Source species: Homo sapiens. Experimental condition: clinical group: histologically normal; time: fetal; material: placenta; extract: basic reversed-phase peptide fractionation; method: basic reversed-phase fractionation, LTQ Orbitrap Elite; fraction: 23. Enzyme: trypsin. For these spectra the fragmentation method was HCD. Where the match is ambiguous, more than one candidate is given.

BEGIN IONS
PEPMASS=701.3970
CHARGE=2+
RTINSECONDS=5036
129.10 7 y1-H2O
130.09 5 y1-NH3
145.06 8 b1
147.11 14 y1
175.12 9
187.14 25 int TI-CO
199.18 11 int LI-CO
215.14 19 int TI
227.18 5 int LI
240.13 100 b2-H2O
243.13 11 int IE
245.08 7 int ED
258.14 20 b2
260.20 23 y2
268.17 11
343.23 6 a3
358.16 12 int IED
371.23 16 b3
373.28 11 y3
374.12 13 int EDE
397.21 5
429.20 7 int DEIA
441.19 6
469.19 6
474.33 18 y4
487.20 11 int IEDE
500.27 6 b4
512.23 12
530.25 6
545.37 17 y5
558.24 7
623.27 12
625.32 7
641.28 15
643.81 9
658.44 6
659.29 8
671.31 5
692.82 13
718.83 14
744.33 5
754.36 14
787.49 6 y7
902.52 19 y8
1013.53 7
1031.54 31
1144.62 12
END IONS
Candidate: [Carbamyl]-TLIEDEIATILK
Estimated probability: 0.99
Next best: none
Mods: carbamylation on the N-terminus | Elemental formula: C62H108N14O22 | Monoisotopic mass: 1400.7763 Da | Protein match: Serine/threonine-protein kinase 3 (STK3, Q13188)